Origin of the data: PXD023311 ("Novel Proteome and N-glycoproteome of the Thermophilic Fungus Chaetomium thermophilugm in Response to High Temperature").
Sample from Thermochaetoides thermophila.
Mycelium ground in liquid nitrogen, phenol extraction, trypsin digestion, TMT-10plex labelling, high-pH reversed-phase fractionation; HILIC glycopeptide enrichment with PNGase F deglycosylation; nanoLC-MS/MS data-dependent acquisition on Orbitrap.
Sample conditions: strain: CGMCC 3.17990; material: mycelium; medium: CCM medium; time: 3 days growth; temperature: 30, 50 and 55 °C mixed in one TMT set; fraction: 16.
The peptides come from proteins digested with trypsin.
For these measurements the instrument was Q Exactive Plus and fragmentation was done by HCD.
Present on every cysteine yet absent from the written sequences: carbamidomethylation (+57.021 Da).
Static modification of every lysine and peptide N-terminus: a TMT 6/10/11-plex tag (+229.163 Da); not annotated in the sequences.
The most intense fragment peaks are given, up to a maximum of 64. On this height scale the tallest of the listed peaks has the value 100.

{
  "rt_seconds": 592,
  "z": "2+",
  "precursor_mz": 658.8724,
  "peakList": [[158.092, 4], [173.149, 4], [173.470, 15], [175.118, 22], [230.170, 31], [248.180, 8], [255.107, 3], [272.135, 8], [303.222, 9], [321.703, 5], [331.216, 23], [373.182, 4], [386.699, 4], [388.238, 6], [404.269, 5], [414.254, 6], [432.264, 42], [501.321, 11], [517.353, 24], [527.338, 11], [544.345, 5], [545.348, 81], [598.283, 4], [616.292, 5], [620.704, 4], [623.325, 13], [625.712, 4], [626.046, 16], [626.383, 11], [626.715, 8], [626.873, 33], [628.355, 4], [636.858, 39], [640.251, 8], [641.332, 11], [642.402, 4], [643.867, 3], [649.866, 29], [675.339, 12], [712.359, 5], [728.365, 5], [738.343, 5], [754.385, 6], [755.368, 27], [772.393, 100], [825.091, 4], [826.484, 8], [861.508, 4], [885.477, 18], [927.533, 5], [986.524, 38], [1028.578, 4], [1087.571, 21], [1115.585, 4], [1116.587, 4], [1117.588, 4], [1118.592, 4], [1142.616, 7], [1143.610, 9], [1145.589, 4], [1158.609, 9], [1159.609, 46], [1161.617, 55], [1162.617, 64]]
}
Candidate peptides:
  TTLPPSTTNR (confidence 0.99)
Formula: C53[13C]4H98N15[15N]O19 | Calculated monoisotopic mass: 1315.7299 Da | Mass error: +0.3 ppm | Bonds covered: 8 of 9 | Protein's organism: Chaetomium thermophilum | Measured neutral mass: 1315.730 Da | Order taken from the database: P5-S6
Interpreted peaks: 175.118 = y_1, 675.339 = y_6, 772.393 = y_7, 386.699 = y_7^2, 885.477 = y_8, 986.524 = y_9, 331.216 = b_1, 432.264 = b_2, 545.348 = b_3, 642.402 = b_4, 826.484 = b_6, 927.533 = b_7, 1028.578 = b_8, 1142.616 = b_9, 158.092 = y_1-NH3, 272.135 = y_2-NH3, 373.182 = y_3-NH3, 754.385 = y_7-H2O, 755.368 = y_7-NH3, 414.254 = b_2-H2O, 527.338 = b_3-H2O, 303.222 = a_1, 404.269 = a_2, 517.353 = a_3, 649.866 = precursor-H2O^2, 598.283 = internal-PPSTTN, 230.170 = cleaved tag, 1143.610 = b_9 isotope